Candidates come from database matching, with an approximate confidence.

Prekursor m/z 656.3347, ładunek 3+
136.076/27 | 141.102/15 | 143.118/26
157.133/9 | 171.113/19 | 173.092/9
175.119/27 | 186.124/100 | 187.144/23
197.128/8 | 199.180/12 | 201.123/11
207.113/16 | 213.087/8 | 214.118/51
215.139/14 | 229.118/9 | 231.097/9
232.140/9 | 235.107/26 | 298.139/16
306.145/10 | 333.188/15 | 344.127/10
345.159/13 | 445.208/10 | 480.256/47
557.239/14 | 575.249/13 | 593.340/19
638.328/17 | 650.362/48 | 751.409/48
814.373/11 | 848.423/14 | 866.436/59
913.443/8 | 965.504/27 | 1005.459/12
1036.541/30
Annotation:
175.119	y1 +R
232.140	y2 +G
333.188	y3 +T
480.256	y4 +F
593.340	y5 +I
650.362	y6 +G
751.409	y7 +T
866.436	y8 +D
965.504	y9 +V
1036.541	y10 +A
214.118	b2 +(+57.02)-GV
345.159	b3 +M
575.249	b5 +TE
848.423	y8-H2O
557.239	b5-H2O
814.373	b8-H2O
913.443	b9-H2O
186.124	a2
143.118	internal LG-CO
171.113	internal LG
213.087	internal TE-H2O
231.097	internal TE
306.145	internal FTG
Shortlist:
1. (+57.02)-GVMTELGSVAVDTGIFTGR	fair
Measured neutral mass: 1965.982 Da

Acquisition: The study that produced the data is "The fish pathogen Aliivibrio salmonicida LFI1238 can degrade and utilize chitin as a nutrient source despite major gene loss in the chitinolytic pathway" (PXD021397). Source organism: Aliivibrio salmonicida LFI1238. Sample conditions: strain: LFI1238; medium: minimal medium with 1% beta-chitin as sole carbon source; time: mid-exponential phase. Cleaved with trypsin. MS instrument: Q Exactive | fragmentation: HCD.